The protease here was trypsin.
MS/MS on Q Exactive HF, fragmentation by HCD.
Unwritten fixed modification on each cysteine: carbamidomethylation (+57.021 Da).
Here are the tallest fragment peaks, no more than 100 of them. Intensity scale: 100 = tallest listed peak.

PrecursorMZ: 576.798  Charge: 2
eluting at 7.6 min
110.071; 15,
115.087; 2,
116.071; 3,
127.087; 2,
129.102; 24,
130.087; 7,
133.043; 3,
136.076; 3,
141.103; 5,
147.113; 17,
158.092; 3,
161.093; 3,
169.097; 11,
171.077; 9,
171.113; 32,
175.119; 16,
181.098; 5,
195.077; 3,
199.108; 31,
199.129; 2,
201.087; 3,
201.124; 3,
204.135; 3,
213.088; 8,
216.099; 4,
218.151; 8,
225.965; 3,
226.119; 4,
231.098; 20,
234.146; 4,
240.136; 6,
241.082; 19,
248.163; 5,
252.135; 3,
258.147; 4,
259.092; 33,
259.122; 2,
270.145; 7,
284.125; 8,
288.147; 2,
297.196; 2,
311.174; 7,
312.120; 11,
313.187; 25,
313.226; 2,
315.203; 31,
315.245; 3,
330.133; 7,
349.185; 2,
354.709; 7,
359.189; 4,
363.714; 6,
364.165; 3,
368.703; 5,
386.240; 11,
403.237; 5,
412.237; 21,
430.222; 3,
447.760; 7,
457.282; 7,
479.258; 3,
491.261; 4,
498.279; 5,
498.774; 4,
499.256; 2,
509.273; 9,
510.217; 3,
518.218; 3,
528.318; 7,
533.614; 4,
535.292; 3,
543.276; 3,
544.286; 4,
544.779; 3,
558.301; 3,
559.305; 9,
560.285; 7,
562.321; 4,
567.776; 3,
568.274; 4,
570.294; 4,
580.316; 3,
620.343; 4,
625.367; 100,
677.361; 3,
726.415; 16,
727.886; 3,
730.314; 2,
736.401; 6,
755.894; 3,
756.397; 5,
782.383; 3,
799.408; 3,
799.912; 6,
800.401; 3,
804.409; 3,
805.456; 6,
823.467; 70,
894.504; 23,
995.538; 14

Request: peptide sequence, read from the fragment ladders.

The neutral mass calculated from the precursor m/z 576.798 and charge 2+ is 1151.581 Da.

y series from the C-terminal end, starting value H2O + H+ (19.018):
y1 147.113: +128.095 = K
y2 218.151: +71.038 = A
y3 315.203: +97.052 = P
y4 386.240: +71.037 = A
y5 457.282: +71.042 = A
y6 528.318: +71.036 = A
y7 625.367: +97.049 = P
y8 726.415: +101.048 = T
y9 823.467: +97.052 = P
y10 894.504: +71.037 = A
Intact peptide (MH+) less the final y ion: 258.08 = a mass that would fit E + E

b series, reading in from the N-terminus, initial value a proton (1.007):
b2 259.092: +258.085 = a mass that would fit E + E
b3 330.133: +71.041 = A

Together the steps give [gap 258.085]APTPAAAPAK, with each open stretch written as its mass.

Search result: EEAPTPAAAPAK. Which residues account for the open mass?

258.085 = EE (calculated 258.085)
Whole peptide: calculated 1151.582 Da, measured 1151.581.

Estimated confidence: 99%
Explained peaks: [(129.102, "y1-H2O"), (130.087, "y1-NH3"), (141.103, "int(AP-CO)"), (147.113, "y1"), (169.097, "int(AP)"), (171.113, "int(PT-CO)"), (181.098, "int(PT-H2O)"), (199.108, "int(PT)"), (201.087, "int(EA)"), (201.124, "y2-NH3"), (218.151, "y2"), (231.098, "a2"), (240.136, "int(PAA)"), (241.082, "b2-H2O"), (252.135, "int(APT-H2O)"), (259.092, "b2"), (270.145, "int(APT)"), (311.174, "int(PAAA)"), (312.120, "b3-H2O"), (313.187, "y7^2"), (315.203, "y3"), (330.133, "b3"), (354.709, "y8-H2O^2"), (363.714, "y8^2"), (386.240, "y4"), (403.237, "y9-H2O^2"), (412.237, "y9^2"), (447.760, "y10^2"), (457.282, "y5"), (479.258, "int(PAAAPA)"), (509.273, "int(PTPAAA)"), (510.217, "b5-H2O"), (528.318, "y6"), (625.367, "y7"), (726.415, "y8"), (805.456, "y9-H2O"), (823.467, "y9"), (894.504, "y10")]